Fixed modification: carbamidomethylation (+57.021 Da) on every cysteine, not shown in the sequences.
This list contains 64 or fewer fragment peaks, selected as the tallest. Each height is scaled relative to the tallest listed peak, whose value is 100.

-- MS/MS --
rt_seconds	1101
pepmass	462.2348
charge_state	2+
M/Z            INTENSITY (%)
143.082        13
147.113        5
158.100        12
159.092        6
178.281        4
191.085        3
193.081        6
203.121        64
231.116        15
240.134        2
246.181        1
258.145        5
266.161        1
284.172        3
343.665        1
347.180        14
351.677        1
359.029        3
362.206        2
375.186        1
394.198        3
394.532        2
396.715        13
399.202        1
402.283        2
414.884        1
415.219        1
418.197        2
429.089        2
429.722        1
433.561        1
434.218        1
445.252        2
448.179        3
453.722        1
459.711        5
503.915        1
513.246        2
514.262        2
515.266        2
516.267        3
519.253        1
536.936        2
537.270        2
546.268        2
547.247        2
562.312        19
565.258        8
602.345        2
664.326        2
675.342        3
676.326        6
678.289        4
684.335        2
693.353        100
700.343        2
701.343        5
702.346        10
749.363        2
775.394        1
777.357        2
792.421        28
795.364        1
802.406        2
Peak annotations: {"147.113": "y1 +K", "246.181": "y2 +V", "402.283": "y3 +R", "562.312": "y4 +C", "693.353": "y5 +M", "347.180": "y5^2", "792.421": "y6 +V", "396.715": "y6^2", "231.116": "b2 +MV", "678.289": "b5 +MCR", "777.357": "b6 +V", "676.326": "y5-17", "775.394": "y6-17", "203.121": "a2", "749.363": "a6", "453.722": "parent-17^2", "448.179": "internal MCR", "547.247": "internal VMCR"}
Best candidate: MVMCRVK, confident, 99%
Modified residues: only the fixed ones
Elemental formula: C37H70N12O9S3
Mass error: -0.0 ppm
Bond coverage: 6 of 6

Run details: Species listed for the study: Homo sapiens and Mus musculus. The digestion used trypsin. How were the spectra acquired? On Orbitrap Fusion Lumos, using HCD.